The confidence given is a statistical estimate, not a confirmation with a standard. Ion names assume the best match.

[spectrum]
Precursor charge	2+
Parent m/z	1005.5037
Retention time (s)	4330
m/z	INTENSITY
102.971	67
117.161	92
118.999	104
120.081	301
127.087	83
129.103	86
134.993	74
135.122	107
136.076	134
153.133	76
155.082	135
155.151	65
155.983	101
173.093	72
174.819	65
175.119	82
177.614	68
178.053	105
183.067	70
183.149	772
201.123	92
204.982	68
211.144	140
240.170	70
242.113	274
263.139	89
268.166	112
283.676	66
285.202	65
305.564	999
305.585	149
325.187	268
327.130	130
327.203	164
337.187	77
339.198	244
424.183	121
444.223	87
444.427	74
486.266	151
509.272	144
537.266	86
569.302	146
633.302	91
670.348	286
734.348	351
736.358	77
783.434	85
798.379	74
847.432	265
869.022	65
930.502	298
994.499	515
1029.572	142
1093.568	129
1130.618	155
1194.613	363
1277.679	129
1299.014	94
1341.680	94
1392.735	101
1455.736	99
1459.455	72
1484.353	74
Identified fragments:
mz,ion
153.133,y1 +K[Label:13C(6)]
339.198,y3 +GE
486.266,y4 +F
633.302,y5 +M[Oxidation]
734.348,y6 +T
847.432,y7 +L
994.499,y8 +F
1093.568,y9 +V
1194.613,y10 +T
1341.680,y11 +F
1455.736,y12 +N
135.122,y1-H2O
569.302,y5-CH4SO
670.348,y6-CH4SO
783.434,y7-CH4SO
930.502,y8-CH4SO
1029.572,y9-CH4SO
1130.618,y10-CH4SO
1277.679,y11-CH4SO
327.130,b4-H2O
424.183,b5-H2O
537.266,b6-H2O
798.379,b8-H2O
173.093,a2
242.113,internal SGP
268.166,internal GPI
325.187,internal PIN
120.081,imm(F)
Putative peptide: EASGPINFTVFLTM[Oxidation]FGEK[Label:13C(6)]
Match confidence: very high, 99%
Alternatives: none
Chemical formula: C86[13C]6H138N20O28S
Backbone bonds with an ion: 11 of 17

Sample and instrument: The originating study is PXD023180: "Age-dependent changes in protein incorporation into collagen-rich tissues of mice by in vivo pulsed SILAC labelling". Taxonomy: Mus musculus. Experimental condition: treatment: pulsed SILAC heavy lysine diet. Proteolytic enzyme: trypsin. Peptide fragmentation: HCD.